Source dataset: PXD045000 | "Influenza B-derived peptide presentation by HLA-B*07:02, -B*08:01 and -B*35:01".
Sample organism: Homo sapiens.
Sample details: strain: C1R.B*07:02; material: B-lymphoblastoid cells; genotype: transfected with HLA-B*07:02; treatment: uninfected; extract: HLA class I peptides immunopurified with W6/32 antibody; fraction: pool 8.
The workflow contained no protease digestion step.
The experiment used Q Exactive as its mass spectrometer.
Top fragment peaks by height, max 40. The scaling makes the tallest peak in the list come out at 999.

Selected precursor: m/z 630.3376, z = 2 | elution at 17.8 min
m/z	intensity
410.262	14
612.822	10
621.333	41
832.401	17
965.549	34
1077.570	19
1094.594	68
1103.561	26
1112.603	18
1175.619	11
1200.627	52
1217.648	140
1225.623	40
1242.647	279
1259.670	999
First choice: RPRERRNEF (90%)
Mods: none
Monoisotopic mass: 1258.6643 Da
Mass error: -2.9 ppm
Share of listed intensity explained: 69%
Bond coverage: 4 of 8
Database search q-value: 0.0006
Protein match: Butyrophilin subfamily 1 member A1 (BTN1A1, Q13410)
Position in protein: 275-283
Organism: Homo sapiens
Neutral mass: 1258.661 Da
Order not fixed by the main ion series: P2-R3, E4-N7
Annotation:
mz,ion
410.262,b3
621.333,p-H2O^2
832.401,y6-H2O
965.549,b7
1077.570,b8-NH3
1094.594,b8
1103.561,y8
1259.670,p